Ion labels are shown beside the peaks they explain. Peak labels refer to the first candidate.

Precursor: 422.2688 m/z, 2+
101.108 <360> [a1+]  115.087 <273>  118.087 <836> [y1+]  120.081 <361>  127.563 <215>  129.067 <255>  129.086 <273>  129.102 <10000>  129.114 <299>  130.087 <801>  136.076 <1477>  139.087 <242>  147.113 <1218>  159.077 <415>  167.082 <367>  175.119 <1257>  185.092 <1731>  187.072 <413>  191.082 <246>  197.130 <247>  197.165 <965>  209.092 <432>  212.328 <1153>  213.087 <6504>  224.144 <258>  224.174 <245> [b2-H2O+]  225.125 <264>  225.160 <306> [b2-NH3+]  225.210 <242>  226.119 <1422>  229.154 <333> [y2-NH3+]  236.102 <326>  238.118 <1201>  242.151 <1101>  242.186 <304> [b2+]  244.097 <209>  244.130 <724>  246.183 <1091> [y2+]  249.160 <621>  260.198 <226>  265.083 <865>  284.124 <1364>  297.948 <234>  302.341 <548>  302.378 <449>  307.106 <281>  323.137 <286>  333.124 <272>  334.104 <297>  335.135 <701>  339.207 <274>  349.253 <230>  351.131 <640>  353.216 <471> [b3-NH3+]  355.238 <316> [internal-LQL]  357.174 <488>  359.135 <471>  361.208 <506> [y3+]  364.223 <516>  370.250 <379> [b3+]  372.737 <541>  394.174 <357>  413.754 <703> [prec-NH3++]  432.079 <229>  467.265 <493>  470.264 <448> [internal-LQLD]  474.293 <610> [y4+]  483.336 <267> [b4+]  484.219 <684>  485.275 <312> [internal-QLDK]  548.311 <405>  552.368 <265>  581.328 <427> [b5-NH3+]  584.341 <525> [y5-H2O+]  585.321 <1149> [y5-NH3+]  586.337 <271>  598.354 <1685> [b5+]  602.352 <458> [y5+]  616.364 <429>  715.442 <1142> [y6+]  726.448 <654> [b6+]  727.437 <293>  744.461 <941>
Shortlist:
1. KLQLDKV (99%)
PTMs: none
Theoretical neutral mass: 842.5226 Da
Mass error: +0.6 ppm
Explained intensity: 22%
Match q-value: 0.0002
Protein: [Pyruvate dehydrogenase (acetyl-transferring)] kinase 2, mitochondrial (PKP2, P53170)
Protein's organism: Saccharomyces cerevisiae
Order not shown by the fragments: none

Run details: Sample from Saccharomyces cerevisiae. Complexome profiling of yeast mitochondria: digitonin-solubilised mitochondrial protein assemblies were separated by blue native gel electrophoresis, the gel lane was cryo-sliced into 0.3 mm slices and each slice was analysed by quantitative LC-MS to build abundance-mass profiles for the mitochondrial proteome. The profiles were used to find assemblies and quality-control factors at the protein import gate. Sample details: material: isolated mitochondria; extract: digitonin-solubilised protein complexes, blue native gel slice; fraction: gel slice 113. The digest was prepared with trypsin. Tandem mass spectra were obtained on Orbitrap Exploris 480.